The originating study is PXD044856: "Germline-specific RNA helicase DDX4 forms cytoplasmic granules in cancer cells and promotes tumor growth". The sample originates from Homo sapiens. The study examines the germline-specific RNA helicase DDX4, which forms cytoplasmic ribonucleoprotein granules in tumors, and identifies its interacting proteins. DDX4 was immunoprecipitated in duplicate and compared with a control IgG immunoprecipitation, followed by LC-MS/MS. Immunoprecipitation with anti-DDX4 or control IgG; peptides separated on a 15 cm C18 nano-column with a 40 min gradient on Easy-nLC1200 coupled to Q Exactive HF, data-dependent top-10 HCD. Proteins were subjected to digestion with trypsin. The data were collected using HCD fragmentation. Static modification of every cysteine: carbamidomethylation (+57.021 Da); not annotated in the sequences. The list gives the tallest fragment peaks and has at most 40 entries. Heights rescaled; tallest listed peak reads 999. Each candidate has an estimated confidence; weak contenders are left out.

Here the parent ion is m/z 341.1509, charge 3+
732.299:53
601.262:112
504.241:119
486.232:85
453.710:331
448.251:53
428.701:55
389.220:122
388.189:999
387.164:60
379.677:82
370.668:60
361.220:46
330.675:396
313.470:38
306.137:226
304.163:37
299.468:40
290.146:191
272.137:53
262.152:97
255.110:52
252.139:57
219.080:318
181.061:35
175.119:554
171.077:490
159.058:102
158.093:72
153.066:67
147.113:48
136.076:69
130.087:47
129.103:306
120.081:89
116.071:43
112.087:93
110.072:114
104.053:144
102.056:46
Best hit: DMDRDVDR (prob. 99%)
Modifications: none
Molecular formula: C38H64N14O17S
Theoretical neutral mass: 1020.4295 Da
Precursor error: +1.4 ppm
Source protein: YLP motif-containing protein 1 (YLPM1, P49750)
Residues: 1285-1292
Precursor neutral mass: 1020.431 Da
Peak labels: imm(M) = 104.053, imm(R-NH3) = 112.087, y1-NH3 = 158.093, y1 = 175.119, a2 = 219.080, y2-H2O = 272.137, y2 = 290.146, y5²⁺ = 330.675, y6-NH3²⁺ = 379.677, internal DRD = 387.164, y6²⁺ = 388.189, y7²⁺ = 453.710, y4-H2O = 486.232, y4 = 504.241, b6 = 732.299